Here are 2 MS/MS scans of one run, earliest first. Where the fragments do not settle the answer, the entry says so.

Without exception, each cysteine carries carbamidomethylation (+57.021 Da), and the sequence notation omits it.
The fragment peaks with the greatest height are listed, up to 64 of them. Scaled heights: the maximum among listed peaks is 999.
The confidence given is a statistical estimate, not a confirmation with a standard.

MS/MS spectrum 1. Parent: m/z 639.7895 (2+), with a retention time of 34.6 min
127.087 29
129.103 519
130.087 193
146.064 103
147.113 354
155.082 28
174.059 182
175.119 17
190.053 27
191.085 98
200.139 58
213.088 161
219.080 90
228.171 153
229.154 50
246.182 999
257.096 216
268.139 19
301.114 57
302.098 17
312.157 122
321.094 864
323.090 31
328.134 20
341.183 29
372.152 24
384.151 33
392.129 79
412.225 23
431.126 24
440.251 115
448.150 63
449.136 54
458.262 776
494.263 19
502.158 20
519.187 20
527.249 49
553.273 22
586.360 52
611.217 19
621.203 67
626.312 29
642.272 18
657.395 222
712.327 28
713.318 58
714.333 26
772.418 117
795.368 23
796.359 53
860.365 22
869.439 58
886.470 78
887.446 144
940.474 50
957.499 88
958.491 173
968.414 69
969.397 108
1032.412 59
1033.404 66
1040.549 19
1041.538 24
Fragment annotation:
147.113: y1 +K
246.182: y2 +V
458.262: y4 +PD
586.360: y5 +K
657.395: y6 +A
772.418: y7 +D
886.470: y8 +N
957.499: y9 +A
1033.404: b9
129.103: y1-H2O
130.087: y1-NH3
228.171: y2-H2O
229.154: y2-NH3
440.251: y4-H2O
869.439: y8-NH3
940.474: y9-NH3
191.085: int M(+15.99)A-CO
200.139: int AK
213.088: int PD
219.080: int M(+15.99)A
301.114: int AND
312.157: int PDV
341.183: int KPD
372.152: int ANDA
448.150: int M(+15.99)AND
Suggested sequence: (+43.01)-MM(+15.99)ANDAKPDVK, probability 45%; (+43.01)-M(+15.99)MANDAKPDVK, probability 45%
The doubt is over which residue is modified.

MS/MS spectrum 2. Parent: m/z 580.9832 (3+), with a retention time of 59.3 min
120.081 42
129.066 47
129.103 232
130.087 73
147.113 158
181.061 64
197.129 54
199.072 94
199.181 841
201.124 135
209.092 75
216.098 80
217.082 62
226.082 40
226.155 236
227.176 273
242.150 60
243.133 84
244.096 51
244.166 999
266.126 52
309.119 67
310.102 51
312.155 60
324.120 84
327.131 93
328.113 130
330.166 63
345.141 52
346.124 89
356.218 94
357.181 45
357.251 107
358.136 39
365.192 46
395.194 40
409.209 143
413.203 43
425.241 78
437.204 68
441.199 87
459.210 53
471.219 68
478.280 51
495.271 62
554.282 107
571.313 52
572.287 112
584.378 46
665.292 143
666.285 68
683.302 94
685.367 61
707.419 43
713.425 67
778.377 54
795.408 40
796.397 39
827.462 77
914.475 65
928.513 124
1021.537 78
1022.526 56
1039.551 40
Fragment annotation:
147.113: y1 +K
244.166: y2 +P
357.251: y3 +I
584.378: y5 +NL
713.425: y6 +E
827.462: y7 +N
928.513: y8 +T
227.176: b2 +LI
356.218: b3 +E
572.287: b5 +SQ(+0.98)
914.475: b8 +IQT
129.103: y1-H2O
130.087: y1-NH3
226.155: y2-H2O
1039.551: y9-NH3
425.241: b4-H2O
554.282: b5-H2O
199.181: a2
199.072: int ES-H2O
216.098: int TN
217.082: int ES
226.082: int NE-H2O
242.150: int IQ
243.133: int IE
244.096: int NE
312.155: int IES-H2O
327.131: int TNE-H2O
328.113: int ESQ(+0.98)-H2O
330.166: int IES
345.141: int TNE
346.124: int ESQ(+0.98)
358.136: int NEN
459.210: int IESQ(+0.98)
471.219: int NENL
Suggested sequence: LIESQ(+0.98)IQTNENLIPK, probability 85%; LIESQIQ(+0.98)TNENLIPK, probability 15%
The doubt is over which residue is modified.

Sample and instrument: Sample origin: Homo sapiens. Digestion protease: trypsin. Ions fragmented via HCD.